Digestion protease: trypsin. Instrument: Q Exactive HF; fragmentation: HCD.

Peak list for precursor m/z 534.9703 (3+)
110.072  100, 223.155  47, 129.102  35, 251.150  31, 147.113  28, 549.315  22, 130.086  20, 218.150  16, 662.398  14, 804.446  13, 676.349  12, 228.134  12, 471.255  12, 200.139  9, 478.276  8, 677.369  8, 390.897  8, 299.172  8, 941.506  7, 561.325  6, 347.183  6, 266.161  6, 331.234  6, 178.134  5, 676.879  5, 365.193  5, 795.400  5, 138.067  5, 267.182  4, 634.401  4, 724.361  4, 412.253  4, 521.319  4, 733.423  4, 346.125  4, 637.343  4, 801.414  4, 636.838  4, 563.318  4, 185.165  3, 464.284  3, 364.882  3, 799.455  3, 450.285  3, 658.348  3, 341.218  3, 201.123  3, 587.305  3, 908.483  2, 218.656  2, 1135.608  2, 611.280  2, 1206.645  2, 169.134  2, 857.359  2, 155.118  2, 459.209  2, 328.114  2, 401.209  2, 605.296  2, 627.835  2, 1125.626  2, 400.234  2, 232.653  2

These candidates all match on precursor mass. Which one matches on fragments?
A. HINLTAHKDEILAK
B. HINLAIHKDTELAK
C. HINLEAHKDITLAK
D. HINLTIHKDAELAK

B = HINLAIHKDTELAK.

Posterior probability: 99%
Explained peaks: y1 +K (147.113), y2 +A (218.150), y3 +L (331.234), y5 +TE (561.325), y6 +D (676.349), y7 +K (804.446), y8 +H (941.506), y8^2 (471.255), y10 +AI (1125.626), y10^2 (563.318), y12^2 +NL (676.879), y13^2 +I (733.423), b2 +HI (251.150), b3 +N (365.193), b4 +L (478.276), b5 +A (549.315), b6 +I (662.398), b7 +H (799.455), b7^2 (400.234), b8^2 +K (464.284), b11^2 +DTE (636.838), y1-H2O (129.102), y1-NH3 (130.086), y2-H2O (200.139), y2-NH3 (201.123), b3-H2O (347.183), b11-H2O^2 (627.835), a2 (223.155), a4 (450.285), a5 (521.319), a6 (634.401), internal-IN (228.134), internal-HK (266.161), internal-NLA (299.172), internal-DTE-H2O (328.114), internal-INL (341.218), internal-DTE (346.125), internal-INLA (412.253), internal-DTEL (459.209), imm. H (110.072), b11^2 isotope (637.343)